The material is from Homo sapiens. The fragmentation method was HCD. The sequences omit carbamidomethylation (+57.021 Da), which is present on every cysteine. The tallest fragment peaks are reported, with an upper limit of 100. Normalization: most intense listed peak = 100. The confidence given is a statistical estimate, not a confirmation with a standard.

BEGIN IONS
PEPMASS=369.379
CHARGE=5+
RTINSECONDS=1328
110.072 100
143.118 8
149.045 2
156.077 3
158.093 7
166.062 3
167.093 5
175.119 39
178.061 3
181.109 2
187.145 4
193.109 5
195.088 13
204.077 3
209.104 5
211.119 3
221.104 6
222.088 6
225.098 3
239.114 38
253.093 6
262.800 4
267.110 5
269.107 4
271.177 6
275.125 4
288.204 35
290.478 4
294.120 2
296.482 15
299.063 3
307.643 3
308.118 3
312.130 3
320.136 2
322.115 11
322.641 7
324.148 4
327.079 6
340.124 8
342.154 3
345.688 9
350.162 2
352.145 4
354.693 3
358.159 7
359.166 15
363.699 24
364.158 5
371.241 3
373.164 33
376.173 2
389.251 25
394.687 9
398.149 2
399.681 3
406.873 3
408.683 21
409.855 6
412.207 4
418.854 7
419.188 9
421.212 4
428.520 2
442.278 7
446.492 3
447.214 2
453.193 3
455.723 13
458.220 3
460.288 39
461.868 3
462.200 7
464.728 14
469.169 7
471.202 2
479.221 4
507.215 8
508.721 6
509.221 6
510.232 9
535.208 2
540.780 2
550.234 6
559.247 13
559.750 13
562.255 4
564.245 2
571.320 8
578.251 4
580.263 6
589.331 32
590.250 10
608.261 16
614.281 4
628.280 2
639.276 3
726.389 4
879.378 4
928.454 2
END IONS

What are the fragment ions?
immonium H = 110.07, y1-NH3 = 158.09, y1 = 175.12, internal HA-CO = 181.11, internal HA = 209.10, a2 = 211.12, b2-H2O = 221.10, internal DH-CO = 225.10, b2 = 239.11, internal DH = 253.09, internal HE = 267.11, internal HM = 269.11, y2-NH3 = 271.18, internal HH = 275.13, y2 = 288.20, internal SDH-H2O = 322.12, internal SDH = 340.12, b3-H2O = 352.15, y6-H2O²⁺ = 354.69, y6²⁺ = 363.70, b6-H2O²⁺ = 364.16, y3-H2O = 371.24, b6²⁺ = 373.16, internal THH = 376.17, y3 = 389.25, b7-H2O²⁺ = 399.68, b7²⁺ = 408.68, y7-H2O²⁺ = 412.21, b11³⁺ = 418.85, b11³⁺+i = 419.19, y7²⁺ = 421.21, y4-H2O = 442.28, internal THHA = 447.21, b4-H2O = 453.19, y8-H2O²⁺ = 455.72, b8²⁺ = 458.22, y4 = 460.29, b12³⁺ = 461.87, y8²⁺ = 464.73, internal SDHE = 469.17, b4 = 471.20, internal HMTH = 507.22, y10-H2O²⁺ = 540.78, b10²⁺ = 559.25, b10²⁺+i = 559.75, y5-H2O = 571.32, y5 = 589.33, b5-H2O = 590.25, b5 = 608.26, y6 = 726.39, y8 = 928.45

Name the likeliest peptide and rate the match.
THMTHHAVSDHEATLR
Probability: 99%

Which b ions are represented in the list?
b2, b4, b5, b6, b7, b8, b10, b11 and b12.

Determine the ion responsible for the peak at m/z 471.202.
Ion b4 is the peak at m/z 471.202: the first 4 residues (THMT), charge 1+.

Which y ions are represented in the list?
y1, y2, y3, y4, y5, y6, y7 and y8.